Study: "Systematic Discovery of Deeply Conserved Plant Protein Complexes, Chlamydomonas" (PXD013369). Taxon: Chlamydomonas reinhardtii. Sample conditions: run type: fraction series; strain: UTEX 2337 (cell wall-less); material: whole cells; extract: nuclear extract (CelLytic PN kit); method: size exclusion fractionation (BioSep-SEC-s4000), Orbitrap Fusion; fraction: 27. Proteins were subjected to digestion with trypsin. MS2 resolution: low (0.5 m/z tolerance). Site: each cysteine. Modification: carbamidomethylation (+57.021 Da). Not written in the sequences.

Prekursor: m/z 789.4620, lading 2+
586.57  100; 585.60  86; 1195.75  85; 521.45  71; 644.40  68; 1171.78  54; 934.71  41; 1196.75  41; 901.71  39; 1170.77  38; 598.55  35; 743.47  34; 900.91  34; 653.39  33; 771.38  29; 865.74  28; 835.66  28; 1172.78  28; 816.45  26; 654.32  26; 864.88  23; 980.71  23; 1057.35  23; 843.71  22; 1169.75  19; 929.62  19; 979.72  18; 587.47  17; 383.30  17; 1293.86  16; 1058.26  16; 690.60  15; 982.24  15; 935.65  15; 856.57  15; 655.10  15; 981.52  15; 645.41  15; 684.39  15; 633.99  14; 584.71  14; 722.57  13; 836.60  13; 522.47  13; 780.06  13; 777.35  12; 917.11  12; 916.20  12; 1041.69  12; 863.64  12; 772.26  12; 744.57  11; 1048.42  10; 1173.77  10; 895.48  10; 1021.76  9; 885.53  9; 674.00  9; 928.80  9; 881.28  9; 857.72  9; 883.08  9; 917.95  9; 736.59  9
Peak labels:
644.40	y6+
743.47	y7+
856.57	y8+
1195.75	y11+
598.55	y11++
633.99	y12++
690.60	y13++
383.30	b4+
722.57	b7+
835.66	b8+
934.71	b9+
645.41	y6+ iso1
744.57	y7+ iso1
836.60	b8+ iso1
857.72	y8+ iso1
935.65	b9+ iso1
1196.75	y11+ iso1
ID: VVLAPELLVPSTDPK 90%
Modifications: none
Molecular formula: C73H124N16O22
Calculated monoisotopic mass: 1576.9076 Da
Precursor mass error: +1.2 ppm
Explained intensity: 31%
Bond coverage: 6 of 14
Protein's organism: Chlamydomonas reinhardtii
Measured neutral mass: 1576.909 Da